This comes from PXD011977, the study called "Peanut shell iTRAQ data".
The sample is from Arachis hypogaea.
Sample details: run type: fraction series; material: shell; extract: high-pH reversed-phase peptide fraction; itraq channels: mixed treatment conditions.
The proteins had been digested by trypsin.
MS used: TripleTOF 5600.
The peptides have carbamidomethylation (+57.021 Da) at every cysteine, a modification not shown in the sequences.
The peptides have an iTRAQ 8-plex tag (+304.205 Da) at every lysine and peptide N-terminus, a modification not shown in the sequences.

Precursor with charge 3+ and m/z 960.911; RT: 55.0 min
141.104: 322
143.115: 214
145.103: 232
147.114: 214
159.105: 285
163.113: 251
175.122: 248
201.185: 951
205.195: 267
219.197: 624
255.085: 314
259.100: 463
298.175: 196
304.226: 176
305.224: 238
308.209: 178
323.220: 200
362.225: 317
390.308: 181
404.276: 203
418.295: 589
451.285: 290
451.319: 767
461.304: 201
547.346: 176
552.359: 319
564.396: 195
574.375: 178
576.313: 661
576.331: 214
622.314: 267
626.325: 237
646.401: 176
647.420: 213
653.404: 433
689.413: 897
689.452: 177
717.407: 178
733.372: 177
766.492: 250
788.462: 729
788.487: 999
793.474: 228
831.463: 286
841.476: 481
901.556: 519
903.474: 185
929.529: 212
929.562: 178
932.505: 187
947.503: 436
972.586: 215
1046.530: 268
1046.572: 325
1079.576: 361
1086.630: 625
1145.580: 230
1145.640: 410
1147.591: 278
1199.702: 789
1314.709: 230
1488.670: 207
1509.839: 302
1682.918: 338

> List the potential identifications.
{"GVDLVLANLPPISSGTLYITTK": "near certain"}

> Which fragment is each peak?
- PIS internal, 298.175
- b1, 362.225
- y1, 451.319
- b2, 461.304
- y2, 552.359
- b3, 576.331
- y3, 653.404
- b4, 689.413
- y4, 766.492
- b5, 788.487
- y13^2, 841.476
- b6, 901.556
- y5, 929.562
- b7, 972.586
- b8, 1086.630
- b9, 1199.702